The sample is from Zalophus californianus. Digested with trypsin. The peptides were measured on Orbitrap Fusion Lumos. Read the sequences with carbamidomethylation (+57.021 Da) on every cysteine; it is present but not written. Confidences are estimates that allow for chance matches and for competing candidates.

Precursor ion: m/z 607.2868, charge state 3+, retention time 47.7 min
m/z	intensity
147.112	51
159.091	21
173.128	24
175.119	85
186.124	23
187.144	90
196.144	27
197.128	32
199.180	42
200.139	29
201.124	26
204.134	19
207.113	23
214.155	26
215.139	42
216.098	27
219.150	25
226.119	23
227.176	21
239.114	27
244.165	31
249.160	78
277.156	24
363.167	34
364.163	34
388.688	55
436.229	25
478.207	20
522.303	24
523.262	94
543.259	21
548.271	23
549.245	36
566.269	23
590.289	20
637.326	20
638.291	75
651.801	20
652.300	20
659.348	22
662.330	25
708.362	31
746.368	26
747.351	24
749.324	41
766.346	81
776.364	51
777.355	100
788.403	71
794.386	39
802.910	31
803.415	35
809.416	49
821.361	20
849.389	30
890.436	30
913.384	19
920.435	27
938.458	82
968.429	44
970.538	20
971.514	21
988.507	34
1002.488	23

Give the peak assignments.
- 175.119: y1+ +R
- 436.229: y3+ +FN
- 523.262: y4+ +S
- 638.291: y5+ +D
- 766.346: y6+ +Q
- 913.384: y7+ +M[+15.9949]
- 566.269: b5+
- 794.386: b7+ +LD
- 749.324: y6-NH3+
- 849.389: y7-CH4SO+
- 239.114: b2-H2O+
- 478.207: b4-NH3+
- 549.245: b5-NH3+
- 662.330: b6-NH3+
- 776.364: b7-H2O+
- 777.355: b7-NH3+
- 388.688: b7-H2O++
- 890.436: b8-NH3+

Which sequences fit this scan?
QQTHALDIM[+15.9949]QDSFNR
Chance of being right: 0.99
Looks chimeric with: YLETADYAIR, 2+, precursor 607.81. Ions: b2+ 277.156, y4+ 522.303, y5+ 637.326, y7+ 809.416, y8+ 938.458